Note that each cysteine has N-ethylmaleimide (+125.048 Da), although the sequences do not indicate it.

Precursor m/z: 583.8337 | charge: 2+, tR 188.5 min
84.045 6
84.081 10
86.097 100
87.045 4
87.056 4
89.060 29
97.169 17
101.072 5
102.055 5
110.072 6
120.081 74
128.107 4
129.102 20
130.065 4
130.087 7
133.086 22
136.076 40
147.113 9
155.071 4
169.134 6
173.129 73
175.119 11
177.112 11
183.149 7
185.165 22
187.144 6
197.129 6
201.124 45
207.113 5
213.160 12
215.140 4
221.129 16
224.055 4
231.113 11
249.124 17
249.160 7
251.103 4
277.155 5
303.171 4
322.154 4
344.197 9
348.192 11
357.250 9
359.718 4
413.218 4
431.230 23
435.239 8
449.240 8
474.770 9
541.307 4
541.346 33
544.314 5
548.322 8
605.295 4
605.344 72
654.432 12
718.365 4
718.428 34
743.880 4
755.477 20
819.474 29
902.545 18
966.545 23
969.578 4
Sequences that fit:
1) SLFTIGILM[Oxidation]R	very strong
PTMs: oxidation on M9
Calculated mass: 1165.6529 Da
Mass error: -0.1 ppm
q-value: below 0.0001
Stretches of unproven order: S1-L2
Peak identities:
mz,ion
175.119,y1
322.154,y2
435.239,y3
548.322,y4
605.344,y5
718.428,y6
359.718,y6^2
819.474,y7
966.545,y8
201.124,b2
348.192,b3
449.240,b4
541.346,y5-CH4SO
654.432,y6-CH4SO
755.477,y7-CH4SO
902.545,y8-CH4SO
474.770,y8-H2O^2
431.230,b4-H2O
544.314,b5-H2O
173.129,a2
187.144,internal-TI-CO
197.129,internal-TI-H2O
215.140,internal-TI
221.129,internal-FT-CO
231.113,internal-FT-H2O
249.124,internal-FT
86.097,imm L/I
120.081,imm F

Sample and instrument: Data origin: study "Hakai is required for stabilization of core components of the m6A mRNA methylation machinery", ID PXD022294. The sample was taken from Drosophila melanogaster. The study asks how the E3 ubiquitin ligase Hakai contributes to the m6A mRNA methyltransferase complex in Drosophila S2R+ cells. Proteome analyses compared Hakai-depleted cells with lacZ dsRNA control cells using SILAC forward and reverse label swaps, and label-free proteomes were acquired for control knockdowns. Sample conditions: strain: S2R+; material: cells; genotype: control knockdown (lacZ dsRNA). Peptides were generated by digestion with trypsin. How were the spectra acquired? On Q Exactive Plus, using HCD.